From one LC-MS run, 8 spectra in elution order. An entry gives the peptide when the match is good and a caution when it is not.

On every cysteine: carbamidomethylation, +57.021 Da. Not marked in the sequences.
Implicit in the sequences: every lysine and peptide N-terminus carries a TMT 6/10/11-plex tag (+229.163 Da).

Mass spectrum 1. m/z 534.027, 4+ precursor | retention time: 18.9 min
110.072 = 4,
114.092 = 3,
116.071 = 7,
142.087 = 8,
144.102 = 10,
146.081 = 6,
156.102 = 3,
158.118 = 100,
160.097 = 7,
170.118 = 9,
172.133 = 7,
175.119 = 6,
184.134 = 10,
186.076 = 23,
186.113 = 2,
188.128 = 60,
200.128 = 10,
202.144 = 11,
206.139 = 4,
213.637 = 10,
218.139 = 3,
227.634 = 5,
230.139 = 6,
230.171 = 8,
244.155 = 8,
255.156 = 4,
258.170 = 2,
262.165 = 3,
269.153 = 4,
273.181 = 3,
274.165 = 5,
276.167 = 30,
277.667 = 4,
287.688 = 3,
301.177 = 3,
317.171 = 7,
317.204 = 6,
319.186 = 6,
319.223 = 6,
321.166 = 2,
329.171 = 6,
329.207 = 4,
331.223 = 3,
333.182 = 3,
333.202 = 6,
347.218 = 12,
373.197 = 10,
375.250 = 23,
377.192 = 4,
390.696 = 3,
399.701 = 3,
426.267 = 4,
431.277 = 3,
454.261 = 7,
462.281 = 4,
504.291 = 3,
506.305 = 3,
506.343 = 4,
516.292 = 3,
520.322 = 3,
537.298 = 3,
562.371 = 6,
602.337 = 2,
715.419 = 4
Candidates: {"SHTQDTEDLEKDTR": 0.50}
Labelled peaks:
ion	m/z
H immonium	110.07
y1	175.12
b2 2+	227.63
tag ion	230.17
b3-H2O 2+	269.15
y2	276.17
b1	317.20
b4-H2O 2+	333.18
b5-H2O 2+	390.70
b5 2+	399.70
a2	426.27
b2	454.26
b3-H2O	537.30

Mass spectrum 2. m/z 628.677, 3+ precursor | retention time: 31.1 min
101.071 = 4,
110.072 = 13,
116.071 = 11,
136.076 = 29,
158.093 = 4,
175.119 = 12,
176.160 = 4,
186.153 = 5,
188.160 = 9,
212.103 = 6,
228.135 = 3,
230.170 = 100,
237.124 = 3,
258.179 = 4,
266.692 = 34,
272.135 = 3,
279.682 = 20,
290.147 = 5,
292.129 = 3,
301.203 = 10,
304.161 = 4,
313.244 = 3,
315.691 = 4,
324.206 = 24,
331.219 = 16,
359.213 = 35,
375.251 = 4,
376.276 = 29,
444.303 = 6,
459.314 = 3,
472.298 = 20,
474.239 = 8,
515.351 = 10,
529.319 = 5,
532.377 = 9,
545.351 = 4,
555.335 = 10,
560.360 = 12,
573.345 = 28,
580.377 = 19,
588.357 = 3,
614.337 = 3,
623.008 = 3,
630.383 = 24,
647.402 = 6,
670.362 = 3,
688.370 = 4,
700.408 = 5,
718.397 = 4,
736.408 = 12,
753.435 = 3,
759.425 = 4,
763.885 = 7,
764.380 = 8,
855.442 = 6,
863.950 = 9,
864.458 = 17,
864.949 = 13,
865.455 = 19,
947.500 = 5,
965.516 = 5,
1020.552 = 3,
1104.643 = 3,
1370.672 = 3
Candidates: {"ELTYQTE[+14.0157]EDRK": 0.65, "ELTYQTEE[+14.0157]DRK": 0.20}
Same sequence; the site is what is uncertain.
Labelled peaks (top candidate):
ion	m/z
Q immonium	101.07
Y immonium	136.08
tag ion	230.17
y2-NH3 2+	258.18
y2 2+	266.69
internal-DR	272.14
internal-YQ	292.13
y3-NH3 2+	315.69
y3 2+	324.21
a1	331.22
b1	359.21
y1	376.28
a2	444.30
b2	472.30
y2-NH3	515.35
y2	532.38
a3	545.35
b3-H2O	555.34
b3	573.35
y3-NH3	630.38
y3	647.40
b4-H2O	718.40
b4	736.41
y4-NH3	759.43
b6-H2O	947.50
b6	965.52
y6	1020.55

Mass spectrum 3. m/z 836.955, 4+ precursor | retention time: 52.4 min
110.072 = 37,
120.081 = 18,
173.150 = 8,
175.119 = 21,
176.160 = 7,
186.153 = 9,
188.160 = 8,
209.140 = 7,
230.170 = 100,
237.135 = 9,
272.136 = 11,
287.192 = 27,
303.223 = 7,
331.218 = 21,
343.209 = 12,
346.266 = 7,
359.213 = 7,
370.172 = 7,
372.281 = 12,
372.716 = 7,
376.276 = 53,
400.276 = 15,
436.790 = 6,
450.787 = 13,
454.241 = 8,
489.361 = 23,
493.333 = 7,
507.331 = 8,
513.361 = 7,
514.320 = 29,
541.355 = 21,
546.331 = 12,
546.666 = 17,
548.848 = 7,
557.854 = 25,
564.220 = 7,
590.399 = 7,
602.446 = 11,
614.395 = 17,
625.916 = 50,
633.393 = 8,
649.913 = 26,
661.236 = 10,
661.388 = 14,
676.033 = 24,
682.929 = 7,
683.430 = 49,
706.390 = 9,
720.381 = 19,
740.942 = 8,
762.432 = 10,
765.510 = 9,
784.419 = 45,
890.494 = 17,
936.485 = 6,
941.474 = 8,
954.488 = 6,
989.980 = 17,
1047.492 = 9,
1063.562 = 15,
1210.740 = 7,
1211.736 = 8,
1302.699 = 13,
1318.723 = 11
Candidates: {"GINFTQLSIDNCDRN[+0.9840]DAGKYILK as its M+1 isotope": 0.85}
Mods: deamidation on N15
Labelled peaks:
ion	m/z
F immonium	120.08
tag ion	230.17
internal-DR	272.14
b1	287.19
a2	372.28
y1	376.28
b2	400.28
y2	489.36
b3	514.32
y10 3+	546.33
y10 3+ isotope	546.67
y6 2+	590.40
y3	602.45
y7 2+	625.92
a4	633.39
b4	661.39
y13 3+	676.03
y8 2+	683.43
y9 2+	740.94
b5	762.43
y4	765.51
b6	890.49
b15 2+	989.98
b16 2+	1047.49
b10	1318.72

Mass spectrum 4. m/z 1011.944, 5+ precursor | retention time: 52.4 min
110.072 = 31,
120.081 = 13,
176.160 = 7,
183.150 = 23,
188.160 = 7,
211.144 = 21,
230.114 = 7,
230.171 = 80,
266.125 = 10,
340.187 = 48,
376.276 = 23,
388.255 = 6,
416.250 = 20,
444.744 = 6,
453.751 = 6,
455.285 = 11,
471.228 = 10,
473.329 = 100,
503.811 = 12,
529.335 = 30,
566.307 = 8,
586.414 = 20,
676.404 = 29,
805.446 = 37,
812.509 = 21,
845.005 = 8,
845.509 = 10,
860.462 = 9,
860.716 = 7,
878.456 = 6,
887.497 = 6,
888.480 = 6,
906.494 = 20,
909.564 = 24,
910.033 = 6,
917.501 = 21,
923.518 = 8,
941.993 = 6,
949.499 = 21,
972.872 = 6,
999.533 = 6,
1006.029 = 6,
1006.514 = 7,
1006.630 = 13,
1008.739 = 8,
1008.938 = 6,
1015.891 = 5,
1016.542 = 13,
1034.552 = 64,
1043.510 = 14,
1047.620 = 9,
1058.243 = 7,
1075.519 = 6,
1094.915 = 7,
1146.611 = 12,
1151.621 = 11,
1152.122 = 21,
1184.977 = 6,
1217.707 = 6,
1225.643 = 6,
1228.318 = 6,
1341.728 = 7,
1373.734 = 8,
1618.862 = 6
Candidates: {"WLFETQPLEMIHQQEQQKPEEEEGKGPGGPPPELPK as its M+1 isotope": 0.95}
Mods: only the fixed ones | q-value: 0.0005
Labelled peaks:
ion	m/z
H immonium	110.07
F immonium	120.08
internal-PL-CO	183.15
internal-PL	211.14
internal-TQ	230.11
tag ion	230.17
internal-HQ	266.13
internal-PLE	340.19
y1	376.28
a1	388.26
b1	416.25
y6 2+	455.29
internal-PLEM	471.23
y2	473.33
y7 2+	503.81
b2	529.34
y3	586.41
b3	676.40
b4	805.45
y5	812.51
y13 2+	845.01
y13 2+ isotope	845.51
b5-H2O	888.48
b5	906.49
y6	909.56
b13 2+	941.99
b14 2+	1006.03
b6-H2O	1016.54
b6	1034.55
y23 3+	1058.24
y25 3+	1146.61
y18 2+	1151.62
y18 2+ isotope	1152.12
y10	1217.71
b9	1373.73

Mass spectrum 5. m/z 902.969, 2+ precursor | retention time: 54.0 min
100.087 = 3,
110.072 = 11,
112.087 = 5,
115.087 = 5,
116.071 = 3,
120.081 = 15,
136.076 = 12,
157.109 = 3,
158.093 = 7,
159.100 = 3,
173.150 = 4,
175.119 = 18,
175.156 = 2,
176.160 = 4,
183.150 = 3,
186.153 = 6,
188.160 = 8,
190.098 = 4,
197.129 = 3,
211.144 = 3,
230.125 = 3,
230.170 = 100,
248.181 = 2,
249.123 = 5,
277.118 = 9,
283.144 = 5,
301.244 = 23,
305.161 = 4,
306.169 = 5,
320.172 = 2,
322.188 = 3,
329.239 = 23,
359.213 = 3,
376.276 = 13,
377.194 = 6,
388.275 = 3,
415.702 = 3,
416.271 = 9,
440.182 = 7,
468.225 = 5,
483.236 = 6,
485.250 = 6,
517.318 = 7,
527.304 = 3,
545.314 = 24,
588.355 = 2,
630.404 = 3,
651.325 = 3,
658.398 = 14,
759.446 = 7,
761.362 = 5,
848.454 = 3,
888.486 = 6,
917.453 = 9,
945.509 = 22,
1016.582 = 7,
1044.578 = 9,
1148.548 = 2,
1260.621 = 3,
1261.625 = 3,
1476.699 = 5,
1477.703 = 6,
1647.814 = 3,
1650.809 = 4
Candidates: {"VSELTEGVP[+15.9949]YYFR": 0.75}
Labelled peaks:
ion	m/z
R-NH3 immonium	112.09
F immonium	120.08
Y immonium	136.08
y1-H2O	157.11
y1-NH3	158.09
y1	175.12
tag ion	230.17
internal-P[+15.9949]Y-CO	249.12
internal-P[+15.9949]Y	277.12
a1	301.24
y2-NH3	305.16
y2	322.19
b1	329.24
a2	388.28
b2	416.27
internal-P[+15.9949]YY	440.18
y3-NH3	468.23
y3	485.25
a3	517.32
b3-H2O	527.30
b3	545.31
a4	630.40
b4	658.40
b5	759.45
y5	761.36
b6	888.49
y7	917.45
b7	945.51
a8	1016.58
b8	1044.58
y10	1260.62
y10 isotope	1261.63
y12	1476.70
y12 isotope	1477.70

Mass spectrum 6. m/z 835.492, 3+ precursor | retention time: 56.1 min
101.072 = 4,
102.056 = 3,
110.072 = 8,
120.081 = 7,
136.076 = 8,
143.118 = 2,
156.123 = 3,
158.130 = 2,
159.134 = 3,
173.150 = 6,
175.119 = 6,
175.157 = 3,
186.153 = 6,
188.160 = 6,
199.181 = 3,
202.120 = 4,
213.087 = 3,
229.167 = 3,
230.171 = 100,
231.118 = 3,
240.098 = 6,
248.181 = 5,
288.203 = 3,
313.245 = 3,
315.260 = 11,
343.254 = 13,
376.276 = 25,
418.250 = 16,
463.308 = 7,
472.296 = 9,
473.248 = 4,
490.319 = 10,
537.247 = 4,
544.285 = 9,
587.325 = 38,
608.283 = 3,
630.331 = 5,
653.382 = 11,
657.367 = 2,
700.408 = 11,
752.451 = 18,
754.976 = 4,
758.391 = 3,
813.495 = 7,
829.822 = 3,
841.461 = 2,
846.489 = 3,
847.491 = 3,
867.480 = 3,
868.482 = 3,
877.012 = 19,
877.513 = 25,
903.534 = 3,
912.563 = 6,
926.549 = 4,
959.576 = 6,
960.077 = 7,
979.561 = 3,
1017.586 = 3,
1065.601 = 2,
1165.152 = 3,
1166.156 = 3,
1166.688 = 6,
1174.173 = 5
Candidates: {"LEDLIVKD[-18.0106]GLTDVYNK": 0.70, "LEDLIVKDGLT[-18.0106]DVYNK": 0.10}
Same sequence; the site is what is uncertain.
Labelled peaks (top candidate):
ion	m/z
E immonium	102.06
Y immonium	136.08
tag ion	230.17
a1	315.26
b1	343.25
y1	376.28
b2	472.30
y2	490.32
b3	587.33
y3	653.38
b4	700.41
y4	752.45
b5	813.50
precursor-NH3 3+	829.82
y11 2+	846.49
y5	867.48
b12 2+	877.01
b12 2+ isotope	877.51
b6	912.56
b13 2+	926.55
y13 2+	959.58
y13 2+ isotope	960.08

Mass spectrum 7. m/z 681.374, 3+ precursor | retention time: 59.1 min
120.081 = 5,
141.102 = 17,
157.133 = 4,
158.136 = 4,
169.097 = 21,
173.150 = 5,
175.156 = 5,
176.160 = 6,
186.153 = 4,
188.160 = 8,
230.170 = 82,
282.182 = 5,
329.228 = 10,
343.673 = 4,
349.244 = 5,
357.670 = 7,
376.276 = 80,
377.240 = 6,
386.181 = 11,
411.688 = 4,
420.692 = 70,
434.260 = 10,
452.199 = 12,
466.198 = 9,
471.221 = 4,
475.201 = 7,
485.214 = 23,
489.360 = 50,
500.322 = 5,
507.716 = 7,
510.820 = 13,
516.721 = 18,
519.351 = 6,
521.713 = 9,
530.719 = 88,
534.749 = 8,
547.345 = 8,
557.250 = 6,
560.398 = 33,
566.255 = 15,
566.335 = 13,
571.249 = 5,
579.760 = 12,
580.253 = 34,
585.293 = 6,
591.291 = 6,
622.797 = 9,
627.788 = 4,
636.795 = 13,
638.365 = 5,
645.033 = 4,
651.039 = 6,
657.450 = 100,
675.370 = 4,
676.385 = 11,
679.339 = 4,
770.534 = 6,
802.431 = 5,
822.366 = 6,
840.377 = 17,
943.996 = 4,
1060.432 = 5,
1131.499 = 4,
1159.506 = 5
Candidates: {"FGLEGCEVLIPALK with a calcium ion in place of two protons (+37.947 Da); the site is not settled": 0.90}
Labelled peaks:
ion	m/z
F immonium	120.08
tag ion	230.17
internal-IPA	282.18
y4 2+	329.23
a1	349.24
y1	376.28
b1	377.24
b2	434.26
y2	489.36
a3	519.35
b3	547.35
y3	560.40
y4	657.45
precursor-H2O 3+	675.37
y5	770.53
b7	1060.43
a8	1131.50
b8	1159.51

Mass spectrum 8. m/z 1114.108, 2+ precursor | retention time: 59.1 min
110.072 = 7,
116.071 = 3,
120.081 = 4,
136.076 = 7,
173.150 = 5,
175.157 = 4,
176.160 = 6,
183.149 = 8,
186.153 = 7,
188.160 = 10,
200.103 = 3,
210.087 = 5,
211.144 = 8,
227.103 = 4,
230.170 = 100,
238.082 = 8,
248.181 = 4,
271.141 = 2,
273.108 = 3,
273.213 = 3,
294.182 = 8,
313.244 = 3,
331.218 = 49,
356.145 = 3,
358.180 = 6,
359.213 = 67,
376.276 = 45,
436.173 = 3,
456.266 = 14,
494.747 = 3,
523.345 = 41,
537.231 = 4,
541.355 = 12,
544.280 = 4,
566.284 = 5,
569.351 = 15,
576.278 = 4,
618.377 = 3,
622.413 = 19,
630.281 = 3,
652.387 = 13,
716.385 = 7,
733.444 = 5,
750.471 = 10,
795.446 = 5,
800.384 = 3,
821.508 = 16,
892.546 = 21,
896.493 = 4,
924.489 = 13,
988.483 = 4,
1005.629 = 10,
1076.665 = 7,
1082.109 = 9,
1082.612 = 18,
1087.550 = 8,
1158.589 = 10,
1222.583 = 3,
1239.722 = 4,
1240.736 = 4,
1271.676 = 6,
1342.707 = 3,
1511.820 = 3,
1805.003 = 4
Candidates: {"EPLM[+15.9949]EE[+14.0157]YAIAAQVFK": 0.45, "EPLM[+15.9949]E[+14.0157]EYAIAAQVFK": 0.40}
Same sequence; the site is what is uncertain.
Labelled peaks (top candidate):
ion	m/z
F immonium	120.08
Y immonium	136.08
internal-PL-CO	183.15
internal-AQ	200.10
internal-PL	211.14
tag ion	230.17
internal-AAQ	271.14
internal-EE[+14.0157]	273.11
a1	331.22
internal-PLM[+15.9949]	358.18
b1	359.21
y1	376.28
internal-EE[+14.0157]Y	436.17
b2	456.27
y2	523.35
a3	541.36
b3	569.35
y3	622.41
internal-PLM[+15.9949]EE[+14.0157]	630.28
b4-CH4SO	652.39
b4	716.39
y4-NH3	733.44
y4	750.47
y5	821.51
y6	892.55
b6-CH4SO	924.49
b6	988.48
y7	1005.63
y8	1076.67
precursor-CH4SO 2+	1082.11
precursor-CH4SO 2+ isotope	1082.61
b7-CH4SO	1087.55
b8-CH4SO	1158.59
b8	1222.58
y9	1239.72
b9-CH4SO	1271.68
b10-CH4SO	1342.71
y11	1511.82
y14-CH4SO	1805.00

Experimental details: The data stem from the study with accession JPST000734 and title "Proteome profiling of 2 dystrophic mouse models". Source organism: Mus musculus. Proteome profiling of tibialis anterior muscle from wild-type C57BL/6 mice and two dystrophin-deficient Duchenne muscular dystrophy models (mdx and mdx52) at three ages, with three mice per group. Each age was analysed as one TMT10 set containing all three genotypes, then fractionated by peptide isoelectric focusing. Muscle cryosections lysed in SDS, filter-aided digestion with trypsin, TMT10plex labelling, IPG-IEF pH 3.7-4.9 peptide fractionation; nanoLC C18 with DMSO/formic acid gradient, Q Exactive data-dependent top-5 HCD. The sample: strain: C57BL/6 background; material: tibialis anterior muscle; health: mixed: healthy and Duchenne muscular dystrophy models; time: 16 weeks of age; multiplexed genotypes: wild type, mdx, mdx52 (3 mice each); fraction: IEF fraction 49. Protease for the digest: trypsin. Setup: Q Exactive, HCD.